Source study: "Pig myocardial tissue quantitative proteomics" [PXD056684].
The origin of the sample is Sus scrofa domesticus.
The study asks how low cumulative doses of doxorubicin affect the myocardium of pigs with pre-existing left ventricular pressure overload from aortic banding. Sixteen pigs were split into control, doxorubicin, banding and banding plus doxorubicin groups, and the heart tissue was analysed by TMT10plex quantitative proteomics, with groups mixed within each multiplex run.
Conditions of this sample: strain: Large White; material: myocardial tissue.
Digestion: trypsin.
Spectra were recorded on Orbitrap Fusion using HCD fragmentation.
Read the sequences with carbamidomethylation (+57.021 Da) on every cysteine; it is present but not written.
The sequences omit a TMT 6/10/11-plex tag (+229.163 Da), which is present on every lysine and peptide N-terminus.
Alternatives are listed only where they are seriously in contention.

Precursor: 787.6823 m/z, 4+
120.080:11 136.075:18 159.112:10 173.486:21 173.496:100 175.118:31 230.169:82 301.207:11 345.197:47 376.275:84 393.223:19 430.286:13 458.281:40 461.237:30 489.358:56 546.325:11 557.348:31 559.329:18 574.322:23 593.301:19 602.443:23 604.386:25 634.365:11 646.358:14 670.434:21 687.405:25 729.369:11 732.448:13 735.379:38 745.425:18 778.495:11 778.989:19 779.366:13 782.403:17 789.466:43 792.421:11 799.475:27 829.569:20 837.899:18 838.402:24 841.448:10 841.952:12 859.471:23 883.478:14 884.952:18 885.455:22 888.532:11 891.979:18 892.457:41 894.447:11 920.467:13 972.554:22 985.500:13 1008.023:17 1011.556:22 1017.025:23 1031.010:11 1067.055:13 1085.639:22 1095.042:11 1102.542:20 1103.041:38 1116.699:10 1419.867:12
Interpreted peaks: 120.080: F immonium, 136.075: Y immonium, 230.169: tag ion, 345.197: b1, 376.275: y1, 430.286: a2, 458.281: b2, 489.358: y2, 557.348: b3, 604.386: y3, 670.434: b4, 732.448: y4, 789.466: y5, 799.475: b5, 888.532: y6, 891.979: b14++, 1008.023: b16-H2O++, 1011.556: b7, 1017.025: b16++
First choice: DLVIEPDVRPGFNTYSVQVGQDLK
Estimated confidence: 99%
Elemental formula: C136[13C]8H229N33[15N]2O43
Error: -0.5 ppm
Share of listed intensity explained: 40%
Cleavages seen: 14 of 23
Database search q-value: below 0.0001